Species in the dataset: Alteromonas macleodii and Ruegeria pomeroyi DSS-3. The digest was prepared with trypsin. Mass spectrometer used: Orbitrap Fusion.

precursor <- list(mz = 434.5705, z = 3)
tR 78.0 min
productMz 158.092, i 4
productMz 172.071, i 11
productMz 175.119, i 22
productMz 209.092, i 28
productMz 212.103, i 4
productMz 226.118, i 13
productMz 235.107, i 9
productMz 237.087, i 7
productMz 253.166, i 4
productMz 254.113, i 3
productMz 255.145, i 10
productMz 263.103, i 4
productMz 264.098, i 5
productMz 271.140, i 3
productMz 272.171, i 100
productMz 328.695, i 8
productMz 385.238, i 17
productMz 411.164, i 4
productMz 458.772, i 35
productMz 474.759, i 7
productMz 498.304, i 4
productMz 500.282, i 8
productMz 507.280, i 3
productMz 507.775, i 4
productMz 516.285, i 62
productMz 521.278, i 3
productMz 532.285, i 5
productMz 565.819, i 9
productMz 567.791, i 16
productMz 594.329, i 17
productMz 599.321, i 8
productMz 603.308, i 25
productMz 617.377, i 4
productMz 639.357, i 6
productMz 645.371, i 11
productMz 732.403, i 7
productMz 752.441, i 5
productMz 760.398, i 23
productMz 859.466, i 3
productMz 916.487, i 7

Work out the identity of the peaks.
y1 +R (175.119), y2 +P (272.171), y4 +VE (500.282), y5^2 +R (328.695), y6^2 +L (385.238), y7^2 +F (458.772), y8^2 +D (516.285), y9^2 +V (565.819), y10^2 +G (594.329), b2 +NG (172.071), b3 +V (271.140), y1-NH3 (158.092), y2-NH3 (255.145), y5-NH3 (639.357), y6-NH3 (752.441), y8-H2O^2 (507.280), y8-NH3^2 (507.775), b3-NH3 (254.113), int(DF-CO) (235.107), int(DF) (263.103), int(LRVE) (498.304), int(DFLR) (532.285)

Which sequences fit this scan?
NGVDFLRVEPR
Confidence: confident, 99%

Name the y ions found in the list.
y1, y2, y4, y5, y6, y7, y8, y9 and y10.

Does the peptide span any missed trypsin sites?
1 in total, after R7.